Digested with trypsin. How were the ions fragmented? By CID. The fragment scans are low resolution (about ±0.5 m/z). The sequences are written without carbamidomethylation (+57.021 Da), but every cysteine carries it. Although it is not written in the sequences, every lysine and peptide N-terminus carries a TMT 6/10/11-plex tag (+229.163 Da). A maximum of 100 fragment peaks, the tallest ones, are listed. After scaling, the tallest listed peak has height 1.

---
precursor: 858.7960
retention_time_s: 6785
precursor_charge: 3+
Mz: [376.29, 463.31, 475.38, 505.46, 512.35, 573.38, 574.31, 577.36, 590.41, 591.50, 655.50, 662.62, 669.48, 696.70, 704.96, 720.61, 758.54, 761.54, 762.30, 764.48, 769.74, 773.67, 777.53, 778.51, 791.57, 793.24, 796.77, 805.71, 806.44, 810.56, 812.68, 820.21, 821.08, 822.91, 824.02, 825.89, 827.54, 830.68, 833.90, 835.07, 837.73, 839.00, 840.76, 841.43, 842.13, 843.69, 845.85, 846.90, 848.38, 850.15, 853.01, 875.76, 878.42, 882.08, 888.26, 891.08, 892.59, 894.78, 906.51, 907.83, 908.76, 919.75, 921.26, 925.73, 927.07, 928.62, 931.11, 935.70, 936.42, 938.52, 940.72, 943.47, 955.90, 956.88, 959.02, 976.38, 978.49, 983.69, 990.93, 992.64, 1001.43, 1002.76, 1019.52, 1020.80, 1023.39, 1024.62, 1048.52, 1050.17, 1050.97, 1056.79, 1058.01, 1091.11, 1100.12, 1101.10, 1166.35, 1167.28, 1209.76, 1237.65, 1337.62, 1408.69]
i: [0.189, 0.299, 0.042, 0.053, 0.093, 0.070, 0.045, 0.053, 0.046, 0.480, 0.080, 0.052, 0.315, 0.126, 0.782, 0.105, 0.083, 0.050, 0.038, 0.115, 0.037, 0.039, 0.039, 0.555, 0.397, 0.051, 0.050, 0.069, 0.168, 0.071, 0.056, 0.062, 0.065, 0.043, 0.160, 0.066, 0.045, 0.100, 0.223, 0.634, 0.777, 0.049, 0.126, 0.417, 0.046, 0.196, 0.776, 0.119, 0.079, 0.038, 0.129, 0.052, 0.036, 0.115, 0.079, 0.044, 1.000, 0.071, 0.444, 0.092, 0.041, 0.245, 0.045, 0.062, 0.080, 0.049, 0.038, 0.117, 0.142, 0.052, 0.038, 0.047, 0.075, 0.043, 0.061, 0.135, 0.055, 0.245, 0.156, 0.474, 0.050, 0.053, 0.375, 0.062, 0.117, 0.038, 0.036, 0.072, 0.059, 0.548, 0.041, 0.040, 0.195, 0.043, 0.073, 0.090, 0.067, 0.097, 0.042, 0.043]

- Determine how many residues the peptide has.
  It contains 17 residues.

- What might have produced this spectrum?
  1. RFYPTEWQAFIDSLQSK | 99%

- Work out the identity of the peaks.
  y1 376.29; y2 463.31; b6^2 512.35; y3-H2O 573.38; y3 591.50; b8^2 669.48; b9^2 704.96; b10^2 778.51; y5 791.57; b11^2 835.07; y12^2 841.43; precursor-H2O^3 853.01; b12^2 892.59; y6 906.51; b13-H2O^2 927.07; b13^2 936.42; b14-H2O^2 983.69; b14^2 992.64; y7 1019.52; b15^2 1056.79; b16^2 1100.12; b7 1209.76; y9 1237.65; b8 1337.62; b9 1408.69

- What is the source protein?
  Nucleolar protein 16 (Nop16, Q9CPT5), residues 157 to 173.

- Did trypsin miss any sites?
  Yes; the enzyme missed 1, after R1.